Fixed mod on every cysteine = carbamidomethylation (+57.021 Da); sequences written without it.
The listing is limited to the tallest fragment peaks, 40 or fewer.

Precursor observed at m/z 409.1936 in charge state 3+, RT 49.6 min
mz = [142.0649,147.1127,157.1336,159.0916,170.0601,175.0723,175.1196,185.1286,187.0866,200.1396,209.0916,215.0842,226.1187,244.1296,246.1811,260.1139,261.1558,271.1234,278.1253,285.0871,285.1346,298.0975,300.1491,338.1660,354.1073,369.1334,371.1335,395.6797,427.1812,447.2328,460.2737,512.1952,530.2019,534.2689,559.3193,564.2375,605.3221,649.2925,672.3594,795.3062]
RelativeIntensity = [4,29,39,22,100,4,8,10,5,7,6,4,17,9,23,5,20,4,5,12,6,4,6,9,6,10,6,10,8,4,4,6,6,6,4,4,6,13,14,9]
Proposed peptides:
1) ALFHM[Oxidation]DNAYK (confidence 60%)
2) something else (confidence 40%)
Assigned peaks:
- 147.1127: y1
- 157.1336: a2
- 185.1286: b2

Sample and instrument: Taxonomy: Rattus norvegicus. Recorded for this sample: strain: Sprague-Dawley; material: liver; treatment: none (standard diet alone); dose: 0 mg/kg body weight; medium: standard diet; time: 12 weeks. Enzyme: trypsin. Data were collected with HCD fragmentation on Q Exactive.